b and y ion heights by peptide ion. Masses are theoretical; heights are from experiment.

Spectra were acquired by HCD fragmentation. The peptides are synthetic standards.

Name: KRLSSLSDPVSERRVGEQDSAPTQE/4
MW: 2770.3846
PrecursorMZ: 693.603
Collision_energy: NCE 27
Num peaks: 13
148.060 395 y1
276.119 139 y2
386.737 35 b7++
444.251 70 b8++
474.219 116 y4
714.042 244 b19+++
743.052 163 b20+++
766.731 999 b21+++
799.082 58 b22+++
832.765 337 b23+++
875.451 186 b24+++
887.495 662 b8
942.956 70 y17++

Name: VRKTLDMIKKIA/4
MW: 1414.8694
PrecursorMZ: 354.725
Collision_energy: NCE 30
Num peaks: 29
203.139 150 y2
243.163 320 b4++
256.177 300 b2
286.710 120 y5++
299.705 140 b5++
331.234 500 y3
352.230 360 y6++
357.219 999 b6++
384.272 869 b3
405.253 230 b10+++
409.744 460 y7++
422.739 230 b7++
439.608 200 y11+++
442.948 140 b11+++
459.329 819 y4
466.286 360 y8++
479.281 50 b8++
485.319 150 b4
516.810 80 y9++
543.329 60 b9++
572.413 190 y5
598.404 130 b5
607.376 50 b10++
703.453 80 y6
713.430 430 b6
818.480 90 y7
844.471 200 b7
957.555 140 b8
1085.650 90 b9

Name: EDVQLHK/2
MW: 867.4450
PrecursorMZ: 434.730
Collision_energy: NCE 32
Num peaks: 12
147.113 609 y1
245.077 410 b2
263.161 30 y4++
284.172 999 y2
312.695 290 y5++
370.208 100 y6++
397.256 619 y3
472.204 40 b4
525.314 539 y4
624.383 430 y5
722.347 80 b6
739.410 230 y6

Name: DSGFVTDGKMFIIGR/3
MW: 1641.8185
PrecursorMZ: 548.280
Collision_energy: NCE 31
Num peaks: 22
175.119 150 y1
203.066 250 b2
232.140 160 y2
260.088 130 b3
345.224 250 y3
407.156 160 b4
432.760 20 y7++
458.309 250 y4
461.271 210 y8++
506.225 20 b5
518.784 210 y9++
569.308 999 y10++
605.377 380 y5
618.842 959 y11++
692.376 270 y12++
720.887 739 y13++
736.417 440 y6
764.403 60 y14++
864.512 40 y7
921.534 130 y8
1036.561 100 y9
1137.609 140 y10

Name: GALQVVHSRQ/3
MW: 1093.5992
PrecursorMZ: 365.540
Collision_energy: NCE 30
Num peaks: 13
129.066 330 b2
147.076 250 y1
242.150 210 b3
264.138 260 y4++
303.178 50 y2
313.672 120 y5++
363.206 160 y6++
390.210 300 y3
427.236 40 y7++
483.778 60 y8++
527.268 709 y4
626.337 999 y5
725.405 569 y6

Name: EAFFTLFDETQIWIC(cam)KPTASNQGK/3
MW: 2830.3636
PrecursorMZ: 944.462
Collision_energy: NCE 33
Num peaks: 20
201.087 480 b2
204.134 90 y2
348.155 320 b3
446.236 150 y4
533.268 200 y5
604.305 80 y6
695.351 160 y12++
705.353 90 y7
802.405 999 y8
866.446 60 y15++
930.500 210 y9
930.967 60 y16++
988.481 100 y17++
1062.015 130 y18++
1090.531 430 y10
1118.557 80 y19++
1203.615 360 y11
1242.615 80 y21++
1389.694 559 y12
1502.778 80 y13

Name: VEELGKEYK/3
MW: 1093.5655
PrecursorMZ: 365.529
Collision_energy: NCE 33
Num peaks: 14
147.113 649 y1
229.118 140 b2
284.160 20 y4++
310.176 689 y2
312.671 100 y5++
358.161 30 b3
369.213 190 y6++
433.735 40 y7++
439.219 290 y3
498.256 30 y8++
567.314 130 y4
624.335 999 y5
737.419 450 y6
866.462 40 y7

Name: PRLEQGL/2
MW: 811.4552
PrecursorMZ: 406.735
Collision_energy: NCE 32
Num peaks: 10
132.102 799 y1
189.123 509 y2
248.648 130 b4++
254.161 529 b2
312.677 110 b5++
367.245 80 b3
496.288 999 b4
624.346 519 b5
681.368 709 b6
715.410 70 y6

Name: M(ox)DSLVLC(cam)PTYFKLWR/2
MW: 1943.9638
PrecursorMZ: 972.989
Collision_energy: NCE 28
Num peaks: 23
175.119 130 y1
263.070 310 b2
350.102 210 b3
361.198 80 y2
463.186 280 b4
474.282 90 y3
562.254 340 b5
602.377 50 y4
635.824 110 y9++
675.338 150 b6
692.366 50 y10++
741.900 80 y11++
749.446 80 y5
798.442 40 y12++
835.369 70 b7
841.958 150 y13++
912.509 40 y6
1013.557 40 y7
1110.609 999 y8
1270.640 889 y9
1383.724 979 y10
1482.793 250 y11
1595.877 50 y12

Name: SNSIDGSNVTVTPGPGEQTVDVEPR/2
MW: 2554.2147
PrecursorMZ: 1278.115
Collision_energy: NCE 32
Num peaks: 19
202.082 20 b2
272.172 220 y2
289.114 20 b3
401.214 70 y3
500.283 130 y4
574.247 20 b6
615.310 110 y5
690.841 30 y13++
714.378 20 y6
775.322 30 b8
815.426 60 y7
874.390 120 b9
1175.554 30 b12
1226.601 70 y11
1283.623 120 y12
1380.675 999 y13
1481.723 509 y14
1580.792 110 y15
1681.839 150 y16

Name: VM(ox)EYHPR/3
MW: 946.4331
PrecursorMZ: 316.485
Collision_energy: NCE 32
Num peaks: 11
136.589 30 y2++
175.119 430 y1
205.119 120 y3++
247.111 80 b2
272.172 999 y2
286.651 40 y4++
351.172 10 y5++
376.154 70 b3
409.231 350 y3
572.294 310 y4
701.337 110 y5

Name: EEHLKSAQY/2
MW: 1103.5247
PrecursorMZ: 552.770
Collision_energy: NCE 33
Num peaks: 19
182.081 759 y1
259.092 100 b2
310.140 170 y2
362.685 10 b6++
381.177 30 y3
396.151 919 b3
398.203 220 b7++
423.727 999 y7++
462.233 260 b8++
468.209 40 y4
488.248 100 y8++
509.235 400 b4
596.304 440 y5
637.330 100 b5
709.388 370 y6
724.362 80 b6
795.400 130 b7
846.447 190 y7
923.458 130 b8